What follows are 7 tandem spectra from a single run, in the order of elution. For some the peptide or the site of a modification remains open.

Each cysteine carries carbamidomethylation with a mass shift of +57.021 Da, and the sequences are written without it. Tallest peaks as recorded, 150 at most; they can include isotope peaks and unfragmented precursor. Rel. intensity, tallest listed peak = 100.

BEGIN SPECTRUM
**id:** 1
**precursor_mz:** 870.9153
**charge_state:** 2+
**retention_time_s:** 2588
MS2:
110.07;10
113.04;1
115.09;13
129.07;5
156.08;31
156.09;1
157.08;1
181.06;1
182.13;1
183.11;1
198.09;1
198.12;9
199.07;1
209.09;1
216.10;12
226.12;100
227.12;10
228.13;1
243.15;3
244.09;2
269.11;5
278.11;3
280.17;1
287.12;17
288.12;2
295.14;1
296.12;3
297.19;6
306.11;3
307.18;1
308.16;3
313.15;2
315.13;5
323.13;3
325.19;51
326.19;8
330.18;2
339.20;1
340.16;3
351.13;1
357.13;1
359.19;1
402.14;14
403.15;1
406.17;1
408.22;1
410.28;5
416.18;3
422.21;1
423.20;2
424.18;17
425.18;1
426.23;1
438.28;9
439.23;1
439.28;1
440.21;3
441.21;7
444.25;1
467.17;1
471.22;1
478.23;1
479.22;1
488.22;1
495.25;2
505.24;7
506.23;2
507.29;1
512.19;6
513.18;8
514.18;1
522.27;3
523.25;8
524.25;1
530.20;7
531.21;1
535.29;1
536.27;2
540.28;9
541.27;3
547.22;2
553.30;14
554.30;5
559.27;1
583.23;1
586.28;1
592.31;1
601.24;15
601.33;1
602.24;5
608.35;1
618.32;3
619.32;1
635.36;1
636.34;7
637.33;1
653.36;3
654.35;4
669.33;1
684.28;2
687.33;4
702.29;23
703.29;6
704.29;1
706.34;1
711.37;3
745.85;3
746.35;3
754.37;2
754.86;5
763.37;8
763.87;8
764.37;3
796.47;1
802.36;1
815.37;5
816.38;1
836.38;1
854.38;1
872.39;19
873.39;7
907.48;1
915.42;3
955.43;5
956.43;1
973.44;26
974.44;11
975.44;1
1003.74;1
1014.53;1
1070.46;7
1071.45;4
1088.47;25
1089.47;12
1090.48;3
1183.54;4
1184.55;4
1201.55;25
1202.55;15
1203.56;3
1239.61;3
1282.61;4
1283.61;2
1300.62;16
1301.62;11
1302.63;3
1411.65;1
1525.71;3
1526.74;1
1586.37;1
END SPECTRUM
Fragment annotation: 226.12: int PQ | 325.19: int PQV | 156.08: y1 | 973.44: y9 | 1201.55: y11 | 1088.47: y10 | 702.29: y6 | 287.12: y2 | 424.18: b4-NH3 | 1300.62: y12 | 1202.55: y11 isotope | 601.24: y5 | 553.30: int PQVLD | 402.14: y3 | 1089.47: y10 isotope | 216.10: b2 | 974.44: y9 isotope | 1301.62: y12 isotope | 110.07: immonium H | 227.12: int PQ isotope | 540.28: b5 | 198.12: int PQ-CO | 523.25: b5-NH3 | 763.87: y14 2+ isotope | 513.18: y4-NH3 | 326.19: int PQV isotope | 763.37: y14 2+ | 441.21: b4 | 636.34: b6-NH3 | 1070.46: y10-H2O | 530.20: y4 | 703.29: y6 isotope | 512.19: y4-H2O | 269.11: y2-H2O | 554.30: int PQVLD isotope | 955.43: y9-H2O | 602.24: y5 isotope | 315.13: int AQD | 815.37: y7 | 1071.45: y10-H2O isotope | 1183.54: y11-H2O | 1184.55: y11-H2O isotope | 1282.61: y12-H2O | 654.35: int PQVLDT | 416.18: int TAQD | 522.27: b5-H2O | 1203.56: y11 2nd isotope | 653.36: b6 | 764.37: y14 2+ 2nd isotope | 296.12: b3-NH3 | 340.16: int NPQ | 1302.63: y12 2nd isotope | 754.37: y14-H2O 2+ | 244.09: int QD | 313.15: b3 | 288.12: y2 isotope | 1283.61: y12-H2O isotope | 423.20: b4-H2O | 684.28: y6-H2O | 816.38: y7 isotope | 854.38: y8-H2O | 1411.65: y13-NH3 | 198.09: b2-H2O | 704.29: y6 2nd isotope | 531.21: y4 isotope | 199.07: b2-NH3 | 956.43: y9-H2O isotope | 403.15: y3 isotope | 295.14: b3-H2O | 635.36: b6-H2O | 228.13: int QV | 975.44: y9 2nd isotope | 425.18: b4-NH3 isotope | 157.08: y1 isotope | 583.23: y5-H2O
Putative IDs:
* TNPQVLDTGLTAQDMH [99%]
Formula: C72H117N21O27S
Bond coverage: 13 of 15
Precursor neutral mass: 1739.816 Da

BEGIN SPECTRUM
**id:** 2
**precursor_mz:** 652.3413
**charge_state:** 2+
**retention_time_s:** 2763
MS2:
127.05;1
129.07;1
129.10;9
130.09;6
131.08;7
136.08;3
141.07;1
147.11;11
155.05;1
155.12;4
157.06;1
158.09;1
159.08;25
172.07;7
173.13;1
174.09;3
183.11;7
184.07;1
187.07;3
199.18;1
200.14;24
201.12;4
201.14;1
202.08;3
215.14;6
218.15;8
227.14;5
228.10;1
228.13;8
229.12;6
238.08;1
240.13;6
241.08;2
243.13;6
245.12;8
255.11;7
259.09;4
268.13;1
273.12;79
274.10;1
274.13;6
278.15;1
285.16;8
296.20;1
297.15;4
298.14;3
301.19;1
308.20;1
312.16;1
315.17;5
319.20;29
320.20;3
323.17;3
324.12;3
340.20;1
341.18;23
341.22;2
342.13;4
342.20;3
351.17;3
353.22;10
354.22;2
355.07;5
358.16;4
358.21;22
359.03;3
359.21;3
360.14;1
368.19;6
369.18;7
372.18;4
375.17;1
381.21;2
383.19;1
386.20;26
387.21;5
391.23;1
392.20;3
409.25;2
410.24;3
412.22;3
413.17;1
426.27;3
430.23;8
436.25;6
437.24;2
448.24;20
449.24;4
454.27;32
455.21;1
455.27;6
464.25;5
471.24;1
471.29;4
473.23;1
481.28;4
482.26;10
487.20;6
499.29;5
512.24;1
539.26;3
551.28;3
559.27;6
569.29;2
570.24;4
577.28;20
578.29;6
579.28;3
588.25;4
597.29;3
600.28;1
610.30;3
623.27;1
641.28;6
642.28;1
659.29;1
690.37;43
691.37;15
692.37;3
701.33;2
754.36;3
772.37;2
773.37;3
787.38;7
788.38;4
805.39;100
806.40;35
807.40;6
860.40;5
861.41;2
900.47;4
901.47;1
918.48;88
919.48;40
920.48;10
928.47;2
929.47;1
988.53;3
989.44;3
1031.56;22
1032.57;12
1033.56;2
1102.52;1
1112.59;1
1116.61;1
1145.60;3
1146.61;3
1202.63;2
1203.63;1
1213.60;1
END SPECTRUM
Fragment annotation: 805.39: y7 | 918.48: y8 | 273.12: b3 | 690.37: y6 | 919.48: y8 isotope | 806.40: y7 isotope | 319.20: y3 | 386.20: b4 | 159.08: b2 | 200.14: y2-H2O | 1031.56: y9 | 358.21: a4 | 448.24: y4 | 577.28: y5 | 691.37: y6 isotope | 1032.57: y9 isotope | 147.11: y1 | 482.26: b5-NH3 | 920.48: y8 2nd isotope | 129.10: y1-H2O | 430.23: y4-H2O | 218.15: y2 | 285.16: int GNL | 228.13: int NL | 245.12: a3 | 131.08: a2 | 172.07: int GN | 787.38: y7-H2O | 255.11: b3-H2O | 369.18: b4-NH3 | 807.40: y7 2nd isotope | 559.27: y5-H2O | 215.14: int LE-CO | 487.20: int DLEE | 368.19: b4-H2O | 229.12: int LD | 243.13: int LE | 578.29: y5 isotope | 130.09: y1-NH3 | 387.21: b4 isotope | 499.29: b5 | 201.12: y2-NH3 | 342.13: int EET-H2O | 900.47: y8-H2O | 481.28: b5-H2O | 449.24: y4 isotope | 259.09: int EE | 471.29: a5 | 358.16: int DLE | 372.18: int LEE | 320.20: y3 isotope | 1146.61: y10 isotope | 692.37: y6 2nd isotope | 597.29: b6-NH3 | 359.21: a4 isotope | 1145.60: y10 | 341.22: int NLL | 1202.63: y11 | 241.08: int EE-H2O | 201.14: y2-H2O isotope | 901.47: y8-H2O isotope | 141.07: b2-H2O | 1203.63: y11 isotope | 360.14: int EET | 301.19: y3-H2O
Putative IDs:
* TGNLLDLEETAK [99%]
Formula: C55H94N14O22
Bond coverage: 11 of 11
Precursor neutral mass: 1302.668 Da

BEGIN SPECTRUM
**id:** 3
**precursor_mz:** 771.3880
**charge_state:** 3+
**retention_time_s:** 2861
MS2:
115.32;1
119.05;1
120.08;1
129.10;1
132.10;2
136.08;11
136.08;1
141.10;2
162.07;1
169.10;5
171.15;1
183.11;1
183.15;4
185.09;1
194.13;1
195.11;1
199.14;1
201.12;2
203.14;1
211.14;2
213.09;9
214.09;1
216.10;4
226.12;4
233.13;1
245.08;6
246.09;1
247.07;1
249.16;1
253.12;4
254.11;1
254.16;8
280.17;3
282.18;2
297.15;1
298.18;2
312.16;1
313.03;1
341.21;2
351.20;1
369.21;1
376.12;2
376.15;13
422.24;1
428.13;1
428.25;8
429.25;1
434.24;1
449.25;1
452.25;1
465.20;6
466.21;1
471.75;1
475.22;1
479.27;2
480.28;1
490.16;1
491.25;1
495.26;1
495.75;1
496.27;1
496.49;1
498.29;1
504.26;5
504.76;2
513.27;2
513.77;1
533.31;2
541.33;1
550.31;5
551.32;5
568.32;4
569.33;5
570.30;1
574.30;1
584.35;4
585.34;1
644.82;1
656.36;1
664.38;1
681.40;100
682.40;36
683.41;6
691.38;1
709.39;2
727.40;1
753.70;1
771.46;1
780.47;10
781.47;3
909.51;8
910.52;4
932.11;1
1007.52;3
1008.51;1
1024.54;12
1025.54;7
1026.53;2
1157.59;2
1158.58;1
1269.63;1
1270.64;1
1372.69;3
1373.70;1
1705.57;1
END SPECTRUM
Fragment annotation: 681.40: y6 | 682.40: y6 isotope | 1024.54: y9 | 780.47: y7 | 254.16: int PR | 909.51: y8 | 428.25: y4 | 1025.54: y9 isotope | 683.41: y6 2nd isotope | 245.08: int DE | 169.10: b2 | 504.26: y9-NH3 2+ | 551.32: b6-H2O | 550.31: int PRPQA | 569.33: b6 | 226.12: int PQ | 910.52: y8 isotope | 216.10: int NT | 584.35: y5 | 183.15: int PL-CO | 781.47: y7 isotope | 1007.52: y9-NH3 | 280.17: int PLS-H2O | 504.76: y9-NH3 2+ isotope | 479.27: int PRPQ | 376.12: int MDE | 141.10: a2 | 709.39: b8-H2O | 282.18: b3 | 1157.59: b12 | 132.10: y1 | 341.21: y6 2+ | 201.12: int LS | 298.18: int PLS | 211.14: int PL | 297.15: int PQA | 541.33: a6 | 1269.63: y11 | 246.09: int NM | 664.38: y6-NH3 | 1270.64: y11 isotope | 498.29: int PLSTV | 656.36: b7 | 369.21: b4 | 351.20: b4-H2O | 727.40: b8 | 183.11: int LS-H2O | 452.25: b5-H2O | 247.07: int MD | 490.16: int NMDE | 203.14: y2
Putative IDs:
* APLSTVSANTTNMDEVPRPQAL [99%]
Formula: C97H162N28O35S
Bond coverage: 16 of 21
Precursor neutral mass: 2311.142 Da

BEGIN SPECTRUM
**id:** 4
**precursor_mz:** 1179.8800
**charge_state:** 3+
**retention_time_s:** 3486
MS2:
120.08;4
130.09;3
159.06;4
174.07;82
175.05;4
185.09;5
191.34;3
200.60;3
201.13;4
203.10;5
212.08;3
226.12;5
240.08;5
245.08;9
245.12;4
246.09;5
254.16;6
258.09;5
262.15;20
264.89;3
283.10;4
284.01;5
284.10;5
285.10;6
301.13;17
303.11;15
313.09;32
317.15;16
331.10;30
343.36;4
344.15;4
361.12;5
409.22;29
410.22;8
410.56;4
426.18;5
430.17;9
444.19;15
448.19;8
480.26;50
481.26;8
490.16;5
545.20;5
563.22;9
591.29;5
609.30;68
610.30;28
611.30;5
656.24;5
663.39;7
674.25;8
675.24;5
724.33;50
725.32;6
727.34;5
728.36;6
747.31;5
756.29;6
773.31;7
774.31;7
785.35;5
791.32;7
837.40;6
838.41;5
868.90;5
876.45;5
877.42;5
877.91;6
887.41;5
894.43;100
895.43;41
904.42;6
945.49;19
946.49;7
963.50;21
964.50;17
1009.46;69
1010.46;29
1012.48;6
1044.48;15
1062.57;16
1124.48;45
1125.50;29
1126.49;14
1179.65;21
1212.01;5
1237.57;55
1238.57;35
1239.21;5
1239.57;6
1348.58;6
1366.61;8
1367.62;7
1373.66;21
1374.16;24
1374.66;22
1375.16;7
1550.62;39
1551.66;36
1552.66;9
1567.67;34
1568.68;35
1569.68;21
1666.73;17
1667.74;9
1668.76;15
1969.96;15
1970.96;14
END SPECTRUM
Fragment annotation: 894.43: y8 | 1009.46: y9 | 609.30: y5 | 1237.57: y11 | 724.33: y6 | 480.26: y4 | 1124.48: y10 | 895.43: y8 isotope | 1551.66: y13-NH3 | 1238.57: y11 isotope | 1010.46: y9 isotope | 409.22: y3 | 610.30: y5 isotope | 262.15: y2 | 317.15: b3 | 1044.48: b9 | 1969.96: b19 | 1970.96: b19 isotope | 1552.66: y13-NH3 isotope | 245.08: int DE | 563.22: b5 | 430.17: b4-H2O | 481.26: y4 isotope | 410.22: y3 isotope | 1366.61: y12 | 448.19: b4 | 674.25: b6-H2O | 774.31: b7-H2O isotope | 773.31: b7-H2O | 663.39: int PRPQAL | 1367.62: y12 isotope | 791.32: b7 | 837.40: y7 | 877.91: b17-NH3 2+ | 254.16: int PR | 1239.57: y11 2nd isotope | 1348.58: y12-H2O | 611.30: y5 2nd isotope | 203.10: b2 | 877.42: b17-H2O 2+ | 675.24: b6-NH3 | 246.09: int NM | 545.20: b5-H2O | 490.16: int NMDE | 591.29: y5-H2O | 361.12: int NMD | 226.12: int PQ | 185.09: b2-H2O | 245.12: y2-NH3 | 120.08: immonium F | 201.13: int LS
Putative IDs:
* TTNMDEVPRPQALSGSSVVW[Oxidation]ELDDGLDEAFSR [90%]
Formula: C150H233N41O56S
Bond coverage: 18 of 31
Precursor neutral mass: 3536.618 Da

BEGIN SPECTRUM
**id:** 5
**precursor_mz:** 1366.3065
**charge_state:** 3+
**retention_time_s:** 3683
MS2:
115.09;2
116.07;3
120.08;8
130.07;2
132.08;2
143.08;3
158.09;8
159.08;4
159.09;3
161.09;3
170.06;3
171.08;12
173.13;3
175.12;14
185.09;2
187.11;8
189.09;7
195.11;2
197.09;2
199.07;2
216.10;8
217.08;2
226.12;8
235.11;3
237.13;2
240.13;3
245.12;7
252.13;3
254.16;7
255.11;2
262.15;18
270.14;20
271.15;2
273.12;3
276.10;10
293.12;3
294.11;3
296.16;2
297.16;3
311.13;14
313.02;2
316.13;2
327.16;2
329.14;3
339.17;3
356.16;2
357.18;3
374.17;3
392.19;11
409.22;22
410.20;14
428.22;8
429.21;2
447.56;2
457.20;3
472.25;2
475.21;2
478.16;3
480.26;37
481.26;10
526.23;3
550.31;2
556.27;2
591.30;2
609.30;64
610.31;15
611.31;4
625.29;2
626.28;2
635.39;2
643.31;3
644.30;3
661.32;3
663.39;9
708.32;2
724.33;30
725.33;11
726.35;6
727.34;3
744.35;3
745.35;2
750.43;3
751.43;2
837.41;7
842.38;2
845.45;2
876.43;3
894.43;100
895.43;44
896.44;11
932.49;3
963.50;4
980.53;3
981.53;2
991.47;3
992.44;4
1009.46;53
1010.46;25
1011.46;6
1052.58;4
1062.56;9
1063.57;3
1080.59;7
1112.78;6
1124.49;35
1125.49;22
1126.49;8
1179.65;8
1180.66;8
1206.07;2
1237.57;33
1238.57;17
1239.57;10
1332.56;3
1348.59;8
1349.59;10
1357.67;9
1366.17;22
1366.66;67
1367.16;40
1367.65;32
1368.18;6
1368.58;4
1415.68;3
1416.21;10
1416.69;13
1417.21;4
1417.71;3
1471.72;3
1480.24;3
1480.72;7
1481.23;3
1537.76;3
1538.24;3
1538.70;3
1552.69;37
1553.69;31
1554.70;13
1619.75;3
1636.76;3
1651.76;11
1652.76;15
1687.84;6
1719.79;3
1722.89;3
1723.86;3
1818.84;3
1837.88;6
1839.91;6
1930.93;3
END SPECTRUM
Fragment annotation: 894.43: y8 | 609.30: y5 | 1009.46: y9 | 895.43: y8 isotope | 480.26: y4 | 1552.69: y13 | 1124.49: y10 | 1237.57: y11 | 1553.69: y13 isotope | 724.33: y6 | 1010.46: y9 isotope | 409.22: y3 | 1125.49: y10 isotope | 270.14: b3-H2O | 262.15: y2 | 1238.57: y11 isotope | 610.31: y5 isotope | 1652.76: y14 isotope | 175.12: y1 | 410.20: y7-H2O 2+ | 1554.70: y13 2nd isotope | 171.08: b2-H2O | 896.44: y8 2nd isotope | 1651.76: y14 | 392.19: y3-NH3 | 725.33: y6 isotope | 1349.59: y12-NH3 | 1239.57: y11 2nd isotope | 481.26: y4 isotope | 663.39: int PRPQAL | 1357.67: y25-NH3 2+ | 216.10: int NT | 1126.49: y10 2nd isotope | 187.11: int VS | 428.22: b5-H2O | 158.09: y1-NH3 | 120.08: immonium F | 226.12: int PQ | 245.12: y2-NH3 | 254.16: int PR | 837.41: y7 | 189.09: b2 | 1011.46: y9 2nd isotope | 1837.88: y16 | 611.31: y5 2nd isotope | 159.08: int SA | 992.44: y9-NH3 | 297.16: int PQA | 1471.72: y27-NH3 2+ | 643.31: b7-H2O | 357.18: b4-H2O | 273.12: int SAN | 159.09: immonium W | 374.17: int SANT | 661.32: b7 | 991.47: y18 2+ | 235.11: int FS | 161.09: a2 | 876.43: y8-H2O | 478.16: int TNM[Oxidation]D | 744.35: b8-H2O | 429.21: int WEL | 550.31: int PRPQA | 255.11: int SAN-H2O | 745.35: b8-H2O isotope | 271.15: b3-H2O isotope
Putative IDs:
* STVSANTTNM[Oxidation]DEVPRPQALSGSSVVWELDDGLDEAFSR [99%]
Formula: C172H270N48O66S
Bond coverage: 17 of 37
Precursor neutral mass: 4095.898 Da

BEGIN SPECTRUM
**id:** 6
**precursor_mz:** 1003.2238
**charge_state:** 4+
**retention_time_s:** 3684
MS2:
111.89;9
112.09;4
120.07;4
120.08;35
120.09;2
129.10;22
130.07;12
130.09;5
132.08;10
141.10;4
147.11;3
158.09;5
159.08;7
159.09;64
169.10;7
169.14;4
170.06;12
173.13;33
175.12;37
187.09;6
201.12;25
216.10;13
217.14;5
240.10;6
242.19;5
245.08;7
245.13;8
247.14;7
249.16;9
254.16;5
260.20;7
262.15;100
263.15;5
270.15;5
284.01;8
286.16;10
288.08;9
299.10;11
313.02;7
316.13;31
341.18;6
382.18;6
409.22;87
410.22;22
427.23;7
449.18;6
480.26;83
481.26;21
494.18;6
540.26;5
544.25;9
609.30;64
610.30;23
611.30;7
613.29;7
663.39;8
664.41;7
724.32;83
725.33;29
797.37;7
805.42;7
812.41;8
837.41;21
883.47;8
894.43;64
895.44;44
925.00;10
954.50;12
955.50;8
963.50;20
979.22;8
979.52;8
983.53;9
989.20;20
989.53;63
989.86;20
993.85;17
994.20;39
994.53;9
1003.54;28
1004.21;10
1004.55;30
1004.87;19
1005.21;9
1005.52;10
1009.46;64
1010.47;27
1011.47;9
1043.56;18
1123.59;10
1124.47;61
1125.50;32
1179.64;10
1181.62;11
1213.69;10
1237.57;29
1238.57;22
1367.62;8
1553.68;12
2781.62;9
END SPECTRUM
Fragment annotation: 262.15: y2 | 409.22: y3 | 724.32: y6 | 480.26: y4 | 894.43: y8 | 609.30: y5 | 159.09: immonium W | 1009.46: y9 | 1124.47: y10 | 895.44: y8 isotope | 175.12: y1 | 120.08: immonium F | 173.13: a2 | 316.13: int WE | 725.33: y6 isotope | 1237.57: y11 | 1010.47: y9 isotope | 201.12: b2 | 610.30: y5 isotope | 1238.57: y11 isotope | 410.22: y3 isotope | 481.26: y4 isotope | 837.41: y7 | 286.16: int VW | 288.08: int DDG | 1011.47: y9 2nd isotope | 245.13: y2-NH3 | 663.39: int PRPQAL | 611.30: y5 2nd isotope | 245.08: int DE | 341.18: b4-H2O | 270.15: b3-H2O | 263.15: y2 isotope | 254.16: int PR | 158.09: y1-NH3 | 112.09: immonium R-NH3
Putative IDs:
* TVSANTTNM[Oxidation]DEVPRPQALSGSSVVWELDDGLDEAFSR [90%]
Formula: C169H265N47O64S
Bond coverage: 12 of 36
Precursor neutral mass: 4008.866 Da

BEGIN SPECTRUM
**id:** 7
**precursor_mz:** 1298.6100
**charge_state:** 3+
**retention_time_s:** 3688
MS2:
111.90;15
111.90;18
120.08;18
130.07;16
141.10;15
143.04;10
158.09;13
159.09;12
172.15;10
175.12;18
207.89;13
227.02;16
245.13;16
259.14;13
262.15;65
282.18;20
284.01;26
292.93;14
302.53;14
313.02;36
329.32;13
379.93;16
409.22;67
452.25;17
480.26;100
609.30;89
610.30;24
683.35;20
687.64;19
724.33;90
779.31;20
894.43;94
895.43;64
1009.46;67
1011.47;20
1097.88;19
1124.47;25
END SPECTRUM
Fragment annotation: 480.26: y4 | 894.43: y8 | 724.33: y6 | 609.30: y5 | 409.22: y3 | 1009.46: y9 | 262.15: y2 | 895.43: y8 isotope | 610.30: y5 isotope | 120.08: immonium F | 175.12: y1 | 245.13: y2-NH3 | 158.09: y1-NH3 | 159.09: immonium W
Putative IDs:
* VSAN[Deamidated]TTNMDEVPRPQALSGSSVVWELDDGLDEAFSR [35%]
* VSANTTN[Deamidated]MDEVPRPQALSGSSVVWELDDGLDEAFSR [30%]
* VSANTTNMDEVPRPQ[Deamidated]ALSGSSVVWELDDGLDEAFSR [15%]
Same sequence; the site is what is uncertain.
Precursor neutral mass: 3892.808 Da

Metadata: Taxonomy: Homo sapiens. MS2 fragmentation method: HCD.